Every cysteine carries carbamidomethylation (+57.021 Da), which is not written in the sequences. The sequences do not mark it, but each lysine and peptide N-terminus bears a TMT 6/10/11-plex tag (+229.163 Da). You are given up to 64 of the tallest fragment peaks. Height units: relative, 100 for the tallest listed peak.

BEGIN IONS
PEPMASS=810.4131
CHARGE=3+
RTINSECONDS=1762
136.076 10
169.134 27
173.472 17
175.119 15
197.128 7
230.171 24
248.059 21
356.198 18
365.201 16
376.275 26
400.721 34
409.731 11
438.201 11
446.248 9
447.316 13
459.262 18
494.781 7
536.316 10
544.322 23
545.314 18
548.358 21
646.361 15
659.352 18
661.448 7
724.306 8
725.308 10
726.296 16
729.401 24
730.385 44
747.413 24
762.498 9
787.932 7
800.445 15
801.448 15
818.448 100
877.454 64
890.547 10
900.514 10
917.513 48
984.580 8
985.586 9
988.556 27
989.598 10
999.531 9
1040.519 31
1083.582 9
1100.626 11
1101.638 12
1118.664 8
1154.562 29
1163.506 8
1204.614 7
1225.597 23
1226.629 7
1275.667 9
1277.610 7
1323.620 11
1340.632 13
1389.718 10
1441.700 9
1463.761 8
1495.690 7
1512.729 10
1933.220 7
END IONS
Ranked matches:
1) TDVTTAVATDANYFADQQLR (0.99)
Formula: C102[13C]4H166N27[15N]O37 | Matched intensity: 58% | Backbone bonds with an ion: 16 of 19 | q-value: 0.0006 | Measured neutral mass: 2428.217 Da | Termini: one end was not made by the enzyme | Stretches of unproven order: T1-D2, Q17-L19
What each peak is: b6 818.448; y7 877.454; b7 917.513; y6 730.385; y8 1040.519; y9 1154.562; b8 988.556; tag ion 230.171; b5-H2O 729.401; b5 747.413; y10 1225.597; y4 544.322; y5 659.352; b3 545.314; y1 175.119; b6-H2O M+1 801.448; b6-H2O 800.445; b4 646.361; y11 1340.632; Imm-Y 136.076; y13 1512.729; b12 1389.718; b11 1275.667; b2 446.248; y13-NH3 1495.690; b10 1204.614

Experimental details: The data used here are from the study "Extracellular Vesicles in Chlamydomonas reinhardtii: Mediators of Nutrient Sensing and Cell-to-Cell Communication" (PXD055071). Biological source: Chlamydomonas reinhardtii. Experimental condition: material: extracellular vesicles from culture medium. For digestion, trypsin was used. Spectra from Orbitrap Fusion, fragmentation method HCD.